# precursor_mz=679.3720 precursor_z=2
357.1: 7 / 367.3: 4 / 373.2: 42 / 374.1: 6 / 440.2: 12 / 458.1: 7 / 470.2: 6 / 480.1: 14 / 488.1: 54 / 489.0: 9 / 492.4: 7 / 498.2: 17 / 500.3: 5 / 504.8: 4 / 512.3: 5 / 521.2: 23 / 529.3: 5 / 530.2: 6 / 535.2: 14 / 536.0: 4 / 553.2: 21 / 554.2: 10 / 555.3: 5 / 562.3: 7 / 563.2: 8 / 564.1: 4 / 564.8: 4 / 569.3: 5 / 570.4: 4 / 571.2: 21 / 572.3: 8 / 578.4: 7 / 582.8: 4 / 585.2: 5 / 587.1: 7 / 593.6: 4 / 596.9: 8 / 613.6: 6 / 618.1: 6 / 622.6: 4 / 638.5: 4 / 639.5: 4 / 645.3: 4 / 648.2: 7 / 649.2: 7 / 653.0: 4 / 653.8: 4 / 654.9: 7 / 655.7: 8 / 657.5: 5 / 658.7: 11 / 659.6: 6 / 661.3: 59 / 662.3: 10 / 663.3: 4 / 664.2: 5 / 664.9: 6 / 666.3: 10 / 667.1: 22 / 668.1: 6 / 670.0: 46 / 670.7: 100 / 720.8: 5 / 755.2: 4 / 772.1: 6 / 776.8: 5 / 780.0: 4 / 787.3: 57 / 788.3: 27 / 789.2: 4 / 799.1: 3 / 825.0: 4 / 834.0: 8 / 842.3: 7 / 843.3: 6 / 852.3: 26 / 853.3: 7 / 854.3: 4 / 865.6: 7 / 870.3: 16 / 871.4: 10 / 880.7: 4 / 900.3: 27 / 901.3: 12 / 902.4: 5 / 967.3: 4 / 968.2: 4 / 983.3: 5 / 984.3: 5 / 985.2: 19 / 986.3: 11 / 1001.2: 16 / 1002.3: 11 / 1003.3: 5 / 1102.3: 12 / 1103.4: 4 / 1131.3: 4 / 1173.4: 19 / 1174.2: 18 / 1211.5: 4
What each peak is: 373.2 y3, 488.1 y4, 787.3 y6, 900.3 y7, 1001.2 y8, 1102.3 y9, 1173.4 y10, 357.1 b4, 458.1 b5, 571.2 b6, 870.3 b8, 985.2 b9, 1211.5 b11, 983.3 y8-H2O, 440.2 b5-H2O, 553.2 b6-H2O, 666.3 b7-H2O, 852.3 b8-H2O, 967.3 b9-H2O, 670.0 prec-H2O(2+), 374.1 y3 M+1, 489.0 y4 M+1, 554.2 b6-H2O M+1, 572.3 b6 M+1, 788.3 y6 M+1, 853.3 b8-H2O M+1, 871.4 b8 M+1, 901.3 y7 M+1, 986.3 b9 M+1, 1002.3 y8 M+1, 1103.4 y9 M+1, 1174.2 y10 M+1
Peptide: IAATTILWDPEK (0.99)
Chemical formula: C63H100N14O19 | Monoisotopic mass: 1356.7289 Da | Error: +0.4 ppm | Share of listed intensity explained: 49% | Backbone bonds with an ion: 8 of 11 | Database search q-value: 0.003 | Protein match: Glutamine synthetase (KP509_26G044000, A0A8T2RN05) | Organism: Ceratopteris richardii | Precursor neutral mass: 1356.729 Da | Cleavage: one end was not made by the enzyme

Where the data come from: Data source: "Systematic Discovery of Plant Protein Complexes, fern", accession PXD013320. The sample was taken from Ceratopteris richardii. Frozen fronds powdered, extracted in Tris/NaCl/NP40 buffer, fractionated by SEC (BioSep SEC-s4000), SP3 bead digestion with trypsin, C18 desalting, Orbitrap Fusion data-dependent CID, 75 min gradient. Sample conditions: run type: fraction series; material: frond extract; extract: native extract, size exclusion chromatography. Proteins were cut into peptides with trypsin. The data come from Orbitrap Fusion. Fragments were measured at unit resolution, so match them within 0.5 m/z.